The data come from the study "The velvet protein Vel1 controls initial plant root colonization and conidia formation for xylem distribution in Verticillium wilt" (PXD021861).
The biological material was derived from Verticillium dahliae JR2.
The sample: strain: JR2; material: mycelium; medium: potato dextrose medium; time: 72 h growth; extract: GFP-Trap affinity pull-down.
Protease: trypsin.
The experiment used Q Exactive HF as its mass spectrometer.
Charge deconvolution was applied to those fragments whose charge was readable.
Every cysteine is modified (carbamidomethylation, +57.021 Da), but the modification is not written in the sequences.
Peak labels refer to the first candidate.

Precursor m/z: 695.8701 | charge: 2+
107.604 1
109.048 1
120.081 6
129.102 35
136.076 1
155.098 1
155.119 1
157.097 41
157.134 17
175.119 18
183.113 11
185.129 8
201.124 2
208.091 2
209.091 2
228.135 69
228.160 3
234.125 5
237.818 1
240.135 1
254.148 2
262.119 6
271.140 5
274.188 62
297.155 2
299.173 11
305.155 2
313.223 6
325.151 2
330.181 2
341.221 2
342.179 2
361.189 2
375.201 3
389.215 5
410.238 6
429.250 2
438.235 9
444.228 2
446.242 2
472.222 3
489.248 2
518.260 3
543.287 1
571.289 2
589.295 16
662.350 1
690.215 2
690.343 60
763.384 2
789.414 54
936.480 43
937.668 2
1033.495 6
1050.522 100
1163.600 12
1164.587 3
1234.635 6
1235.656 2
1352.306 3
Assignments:
120.08	immonium F
129.10	a2
157.10	b2
157.13	internal AI-CO
175.12	y1
183.11	internal VT-H2O
185.13	internal AI
201.12	internal VT
228.14	b3
234.13	internal NF-CO
262.12	internal NF
274.19	y2
299.17	internal AIN
313.22	a4
341.22	b4
361.19	internal NFV
375.20	internal INF
389.22	y3
438.24	b5-NH3
446.24	internal AINF
518.26	y4
571.29	y5-H2O
589.30	y5
690.34	y6
789.41	y7
936.48	y8
1033.50	y9-NH3
1050.52	y9
1163.60	y10
1234.64	y11
Top candidate: GVAINFVTAEDVR (near certain, 99%)
Formula: C61H99N17O20 | Theoretical neutral mass: 1389.7252 Da | Precursor mass error: +0.3 ppm | Intensity explained: 90% | Bond coverage: 11 of 12